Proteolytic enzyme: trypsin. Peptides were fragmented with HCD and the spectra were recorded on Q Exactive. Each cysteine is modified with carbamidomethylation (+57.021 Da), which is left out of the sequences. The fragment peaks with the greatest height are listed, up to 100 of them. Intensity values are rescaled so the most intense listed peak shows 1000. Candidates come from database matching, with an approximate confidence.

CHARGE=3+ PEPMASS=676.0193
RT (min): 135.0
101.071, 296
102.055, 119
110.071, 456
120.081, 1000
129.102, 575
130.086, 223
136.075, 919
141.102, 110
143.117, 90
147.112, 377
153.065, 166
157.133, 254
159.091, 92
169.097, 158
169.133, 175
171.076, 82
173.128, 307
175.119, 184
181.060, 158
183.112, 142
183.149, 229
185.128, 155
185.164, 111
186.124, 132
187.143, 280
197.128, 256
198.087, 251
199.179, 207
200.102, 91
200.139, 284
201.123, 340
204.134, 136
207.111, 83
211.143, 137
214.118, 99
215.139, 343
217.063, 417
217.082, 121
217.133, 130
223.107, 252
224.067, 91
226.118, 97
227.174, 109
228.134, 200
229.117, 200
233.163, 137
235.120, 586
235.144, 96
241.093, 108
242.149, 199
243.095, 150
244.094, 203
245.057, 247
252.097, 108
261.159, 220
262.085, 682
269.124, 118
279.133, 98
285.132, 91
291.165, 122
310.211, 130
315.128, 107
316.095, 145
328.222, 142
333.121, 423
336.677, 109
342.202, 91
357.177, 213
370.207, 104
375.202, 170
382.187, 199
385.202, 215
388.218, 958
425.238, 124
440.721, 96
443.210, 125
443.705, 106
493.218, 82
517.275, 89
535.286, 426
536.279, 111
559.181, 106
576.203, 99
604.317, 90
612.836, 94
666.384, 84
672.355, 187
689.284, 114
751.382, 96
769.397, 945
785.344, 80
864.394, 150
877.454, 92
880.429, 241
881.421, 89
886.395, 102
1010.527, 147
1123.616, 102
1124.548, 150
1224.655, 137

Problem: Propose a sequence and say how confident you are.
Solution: M(+15.99)NAQDLITLLQPHFPSGK
Confidence in the match: 0.99

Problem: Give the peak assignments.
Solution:
120.081 → F immonium
388.218 → y4+
769.397 → y7+
262.085 → b2+
129.102 → y1-H2O+
110.071 → H immonium
535.286 → y5+
333.121 → b3+
147.112 → y1+
101.071 → Q immonium
198.087 → b2-CH4SO+
245.057 → b2-NH3+
880.429 → y8-NH3+
130.086 → y1-NH3+
385.202 → y7++
357.177 → internal QDL
382.187 → internal PHF
1010.527 → y9+
316.095 → b3-NH3+
328.222 → internal LIT
1224.655 → y11+
204.134 → y2+
186.124 → y2-H2O+
310.211 → internal LIT-H2O
291.165 → y3+
269.124 → b3-CH4SO+
689.284 → b6+
336.677 → y6++
315.128 → internal AQD
559.181 → b5-NH3+
370.207 → y4-H2O+
886.395 → b8-NH3+
1123.616 → y10+
576.203 → b5+
751.382 → y7-H2O+
440.721 → y8-NH3++
612.836 → y11++
342.202 → internal DLI
604.317 → y11-NH3++
517.275 → y5-H2O+
785.344 → b7-NH3+

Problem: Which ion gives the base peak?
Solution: The peak at m/z 120.081 is the ion F immonium, which here means the immonium ion of phenylalanine.